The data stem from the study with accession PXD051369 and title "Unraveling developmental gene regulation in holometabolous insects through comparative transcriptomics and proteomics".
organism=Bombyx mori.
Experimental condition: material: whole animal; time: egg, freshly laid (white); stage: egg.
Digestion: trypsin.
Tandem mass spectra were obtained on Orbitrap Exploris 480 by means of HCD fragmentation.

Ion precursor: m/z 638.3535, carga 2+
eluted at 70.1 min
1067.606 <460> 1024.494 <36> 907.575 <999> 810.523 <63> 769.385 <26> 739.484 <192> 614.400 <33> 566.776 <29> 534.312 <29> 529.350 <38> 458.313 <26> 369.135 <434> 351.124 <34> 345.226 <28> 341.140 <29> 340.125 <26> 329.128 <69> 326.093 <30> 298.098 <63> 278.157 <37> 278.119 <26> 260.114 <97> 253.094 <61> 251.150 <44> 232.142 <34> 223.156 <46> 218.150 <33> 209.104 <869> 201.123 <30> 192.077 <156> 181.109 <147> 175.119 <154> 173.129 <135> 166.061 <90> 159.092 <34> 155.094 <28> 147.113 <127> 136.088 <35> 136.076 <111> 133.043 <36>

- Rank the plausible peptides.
  AHC(cam)PAPIGLALR
Certainty: near certain

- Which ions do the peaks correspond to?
  y9 = 907.575 | b2 = 209.104 | y10 = 1067.606 | b3 = 369.135 | y7 = 739.484 | y1 = 175.119 | a2 = 181.109 | C(cam)PA internal = 329.128 | HC(cam) internal = 298.098 | y8 = 810.523 | y5 = 529.350 | imm(C(cam)) = 133.043 | b3-H2O = 351.124 | a3 = 341.140 | y10²⁺ = 534.312

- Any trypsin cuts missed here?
  The peptide contains none.

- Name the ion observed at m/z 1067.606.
  Peak m/z 1067.606 -> y10: the last 10 residues (CPAPIGLALR), charge 1+.

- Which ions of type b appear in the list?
  b2 and b3.